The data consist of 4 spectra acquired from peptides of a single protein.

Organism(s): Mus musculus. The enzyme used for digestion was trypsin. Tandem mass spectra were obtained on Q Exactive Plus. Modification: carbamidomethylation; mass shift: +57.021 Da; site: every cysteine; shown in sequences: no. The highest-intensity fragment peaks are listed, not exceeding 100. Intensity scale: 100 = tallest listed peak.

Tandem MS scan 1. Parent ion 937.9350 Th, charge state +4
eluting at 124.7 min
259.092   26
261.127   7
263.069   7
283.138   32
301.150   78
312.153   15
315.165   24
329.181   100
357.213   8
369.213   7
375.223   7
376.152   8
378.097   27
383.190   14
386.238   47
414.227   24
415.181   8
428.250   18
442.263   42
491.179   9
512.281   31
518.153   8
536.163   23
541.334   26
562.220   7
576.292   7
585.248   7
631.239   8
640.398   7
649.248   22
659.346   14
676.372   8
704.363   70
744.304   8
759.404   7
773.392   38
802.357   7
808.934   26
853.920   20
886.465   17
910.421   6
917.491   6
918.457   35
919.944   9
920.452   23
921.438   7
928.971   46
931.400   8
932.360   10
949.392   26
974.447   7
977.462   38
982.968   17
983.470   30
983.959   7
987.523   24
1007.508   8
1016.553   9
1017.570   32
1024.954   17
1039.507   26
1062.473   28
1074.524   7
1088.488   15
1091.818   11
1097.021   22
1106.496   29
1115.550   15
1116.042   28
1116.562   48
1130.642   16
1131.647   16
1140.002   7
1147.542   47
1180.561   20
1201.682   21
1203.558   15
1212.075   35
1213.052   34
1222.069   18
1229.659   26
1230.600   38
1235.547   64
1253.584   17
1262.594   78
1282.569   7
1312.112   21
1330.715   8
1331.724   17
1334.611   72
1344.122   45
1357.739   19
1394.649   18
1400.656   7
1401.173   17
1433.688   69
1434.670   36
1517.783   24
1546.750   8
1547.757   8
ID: VSNISADDM[+15.9949]LYTETDLEESM[+15.9949]DKIETINFHEVK - 99%
Marked peaks:
- 283.138: b_3-H2O+
- 301.150: b_3+
- 315.165: internal SNI
- 329.181: internal TIN
- 357.213: y_3-H2O+
- 375.223: y_3+
- 376.152: internal DM[+15.9949]L
- 378.097: internal DDM[+15.9949]
- 491.179: internal DDM[+15.9949]L
- 512.281: y_4+
- 659.346: y_5+
- 773.392: y_6+
- 802.357: b_8+
- 853.920: y_14++
- 886.465: y_7+
- 932.360: b_9-NH3+
- 949.392: b_9+
- 974.447: y_16-NH3++
- 982.968: y_16++
- 983.470: y_16++ isotope
- 987.523: y_8+
- 1007.508: y_17-CH4SO++
- 1039.507: y_17++
- 1062.473: b_10+
- 1097.021: y_18++
- 1115.550: y_19-CH4SO++
- 1116.042: y_19-CH4SO++ isotope
- 1116.562: y_9+
- 1147.542: y_19++
- 1203.558: y_20-NH3++
- 1212.075: y_20++
- 1229.659: y_10+
- 1253.584: y_21-H2O++
- 1262.594: y_21++
- 1344.122: y_22++
- 1357.739: y_11+
- 1400.656: y_23++

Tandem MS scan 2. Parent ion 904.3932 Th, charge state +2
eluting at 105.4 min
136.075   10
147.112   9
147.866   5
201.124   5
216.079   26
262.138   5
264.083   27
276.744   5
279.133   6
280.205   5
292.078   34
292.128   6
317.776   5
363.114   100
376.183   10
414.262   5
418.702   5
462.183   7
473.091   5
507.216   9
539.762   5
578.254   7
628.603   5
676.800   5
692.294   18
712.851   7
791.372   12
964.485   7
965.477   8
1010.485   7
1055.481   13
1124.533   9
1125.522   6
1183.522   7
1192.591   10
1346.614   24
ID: CMAVYQTYVNAMNDK - 99%
Marked peaks:
- 136.075: Imm-Y
- 147.112: y_1+
- 262.138: y_2+
- 264.083: a_2+
- 292.078: b_2+
- 292.128: internal YQ
- 363.114: b_3+
- 376.183: y_3+
- 462.183: b_4+
- 507.216: y_4+
- 578.254: y_5+
- 692.294: y_6+
- 791.372: y_7+
- 1055.481: y_9+
- 1183.522: y_10+
- 1346.614: y_11+

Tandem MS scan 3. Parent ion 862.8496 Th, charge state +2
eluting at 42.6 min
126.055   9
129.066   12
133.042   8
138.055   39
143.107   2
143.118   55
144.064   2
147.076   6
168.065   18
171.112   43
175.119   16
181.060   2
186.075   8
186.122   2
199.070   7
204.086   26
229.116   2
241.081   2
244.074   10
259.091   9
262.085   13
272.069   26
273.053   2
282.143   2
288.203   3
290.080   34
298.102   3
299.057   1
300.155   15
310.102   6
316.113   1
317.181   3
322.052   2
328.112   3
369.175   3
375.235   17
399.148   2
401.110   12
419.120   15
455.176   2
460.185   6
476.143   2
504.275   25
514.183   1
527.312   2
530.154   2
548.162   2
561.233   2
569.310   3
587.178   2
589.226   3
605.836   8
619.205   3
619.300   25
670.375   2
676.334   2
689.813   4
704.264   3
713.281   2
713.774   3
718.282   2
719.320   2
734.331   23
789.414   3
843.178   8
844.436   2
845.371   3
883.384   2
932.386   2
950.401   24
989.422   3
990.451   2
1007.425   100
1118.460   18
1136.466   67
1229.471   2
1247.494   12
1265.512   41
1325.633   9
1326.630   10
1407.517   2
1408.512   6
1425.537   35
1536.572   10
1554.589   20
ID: AVECEEGSEDDESLR - 99%
Marked peaks:
- 133.042: Imm-C(cam)
- 143.118: a_2+
- 171.112: b_2+
- 175.119: y_1+
- 229.116: internal VE
- 241.081: internal EE-H2O
- 259.091: internal EE
- 262.085: internal EC-CO
- 272.069: internal EC-H2O
- 282.143: b_3-H2O+
- 288.203: y_2+
- 290.080: internal EC
- 298.102: internal EEG-H2O
- 300.155: b_3+
- 316.113: internal EEG
- 375.235: y_3+
- 401.110: internal ECE-H2O
- 419.120: internal ECE
- 460.185: b_4+
- 476.143: internal CEEG
- 504.275: y_4+
- 548.162: internal ECEE
- 561.233: a_5+
- 589.226: b_5+
- 619.300: y_5+
- 704.264: y_12-H2O++
- 713.281: y_12++
- 734.331: y_6+
- 845.371: y_7-H2O+
- 932.386: y_8-H2O+
- 950.401: y_8+
- 989.422: y_9-H2O+
- 1007.425: y_9+
- 1118.460: y_10-H2O+
- 1136.466: y_10+
- 1247.494: y_11-H2O+
- 1265.512: y_11+
- 1407.517: y_12-H2O+
- 1408.512: y_12-NH3+
- 1425.537: y_12+
- 1536.572: y_13-H2O+
- 1554.589: y_13+

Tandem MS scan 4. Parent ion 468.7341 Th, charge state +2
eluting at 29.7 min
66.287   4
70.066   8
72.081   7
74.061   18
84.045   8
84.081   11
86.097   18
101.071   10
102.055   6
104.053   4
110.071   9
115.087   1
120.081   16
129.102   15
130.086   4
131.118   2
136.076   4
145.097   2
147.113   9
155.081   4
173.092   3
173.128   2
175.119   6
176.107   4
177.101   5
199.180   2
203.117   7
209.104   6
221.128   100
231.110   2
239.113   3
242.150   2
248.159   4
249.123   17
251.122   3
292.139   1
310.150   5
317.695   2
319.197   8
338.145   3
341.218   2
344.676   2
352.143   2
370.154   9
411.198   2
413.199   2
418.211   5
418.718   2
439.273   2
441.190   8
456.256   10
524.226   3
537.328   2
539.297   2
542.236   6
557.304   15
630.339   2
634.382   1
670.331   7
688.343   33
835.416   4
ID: TFMTHATK - 99%
Marked peaks:
- 74.061: a_1+
- 84.081: Imm-K-NH3
- 104.053: Imm-M
- 110.071: Imm-H
- 120.081: Imm-F
- 129.102: y_1-H2O+
- 130.086: y_1-NH3+
- 145.097: internal AT-CO
- 147.113: y_1+
- 155.081: internal AT-H2O
- 173.092: internal AT
- 209.104: internal HA
- 221.128: a_2+
- 231.110: b_2-H2O+
- 239.113: internal TH
- 248.159: y_2+
- 249.123: b_2+
- 292.139: internal THA-H2O
- 310.150: internal THA
- 319.197: y_3+
- 344.676: y_6++
- 352.143: internal MTH-H2O
- 370.154: internal MTH
- 411.198: internal THAT
- 418.211: y_7++
- 441.190: internal MTHA
- 456.256: y_4+
- 539.297: y_5-H2O+
- 557.304: y_5+
- 670.331: y_6-H2O+
- 688.343: y_6+
- 835.416: y_7+

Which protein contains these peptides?
Cleavage and polyadenylation specificity factor subunit 3 (Cpsf3, Q9QXK7).

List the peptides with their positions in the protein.
TFMTHATK (93-100), VSNISADDMLYTETDLEESMDKIETINFHEVK (113-144), CMAVYQTYVNAMNDK (278-292), AVECEEGSEDDESLR (652-666).

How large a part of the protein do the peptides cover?
10% of the protein: 70 of 684 residues.